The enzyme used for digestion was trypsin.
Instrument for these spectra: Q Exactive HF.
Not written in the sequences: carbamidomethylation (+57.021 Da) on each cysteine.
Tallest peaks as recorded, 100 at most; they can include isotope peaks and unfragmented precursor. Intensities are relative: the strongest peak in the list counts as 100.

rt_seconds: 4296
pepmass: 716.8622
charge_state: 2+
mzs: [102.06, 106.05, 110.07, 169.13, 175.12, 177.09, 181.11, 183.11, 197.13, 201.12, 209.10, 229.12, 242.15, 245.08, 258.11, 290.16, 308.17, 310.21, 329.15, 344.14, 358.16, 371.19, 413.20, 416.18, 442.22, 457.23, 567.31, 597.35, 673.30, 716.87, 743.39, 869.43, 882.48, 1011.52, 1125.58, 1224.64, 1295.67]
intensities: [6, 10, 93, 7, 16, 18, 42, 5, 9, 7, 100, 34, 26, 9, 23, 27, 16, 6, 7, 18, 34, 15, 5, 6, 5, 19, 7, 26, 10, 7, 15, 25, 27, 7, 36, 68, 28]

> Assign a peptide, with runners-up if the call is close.
HAVNEGLDKFFR [strong, 90%]

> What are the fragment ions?
175.12: y1; 597.35: y4; 882.48: y7; 1011.52: y8; 1224.64: y10; 1295.67: y11; 209.10: b2; 308.17: b3; 290.16: b3-H2O; 181.11: a2; 716.87: precursor^2+; 201.12: int(LD-CO); 229.12: int(LD); 102.06: imm(E); 110.07: imm(H)